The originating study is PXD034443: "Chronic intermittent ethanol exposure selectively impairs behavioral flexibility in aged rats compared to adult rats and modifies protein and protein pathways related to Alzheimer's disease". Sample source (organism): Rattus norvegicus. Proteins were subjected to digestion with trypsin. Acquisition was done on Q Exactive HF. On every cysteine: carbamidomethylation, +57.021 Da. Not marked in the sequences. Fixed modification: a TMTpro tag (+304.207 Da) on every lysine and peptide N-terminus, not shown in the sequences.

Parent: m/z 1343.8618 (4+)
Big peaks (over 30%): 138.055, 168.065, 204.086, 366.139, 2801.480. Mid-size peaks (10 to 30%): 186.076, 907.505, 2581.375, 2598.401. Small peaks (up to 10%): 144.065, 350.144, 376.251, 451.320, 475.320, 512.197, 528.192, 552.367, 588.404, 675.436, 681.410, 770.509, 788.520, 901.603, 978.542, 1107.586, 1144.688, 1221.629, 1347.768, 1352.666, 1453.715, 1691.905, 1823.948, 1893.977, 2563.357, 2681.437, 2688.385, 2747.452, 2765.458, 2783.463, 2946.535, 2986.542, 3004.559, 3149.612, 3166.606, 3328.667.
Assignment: AVISLLNETMNEAPEETK with an N-glycan of about 2774 Da, composition not settled, taking the precursor as the M+1 isotope peak - 90%
Observed mass: 5371.418 Da
Assigned peaks:
138.055 oxonium HexNAc fragment
144.065 oxonium HexNAc fragment
168.065 oxonium HexNAc-2H2O
186.076 oxonium HexNAc-H2O
204.086 oxonium HexNAc
366.139 oxonium HexHexNAc
376.251 b1+
451.320 y1+
475.320 b2+
512.197 oxonium HexHexNAcFuc
528.192 oxonium Hex2HexNAc
552.367 y2+
588.404 b3+
675.436 b4+
681.410 y3+
770.509 b5-H2O+
788.520 b5+
901.603 b6+
907.505 y5+
978.542 y6+
1107.586 y7+
1144.688 b8+
1221.629 y8+
1352.666 y9+
1453.715 y10+
2946.535 Y1+Fuc+
3149.612 Y2+Fuc+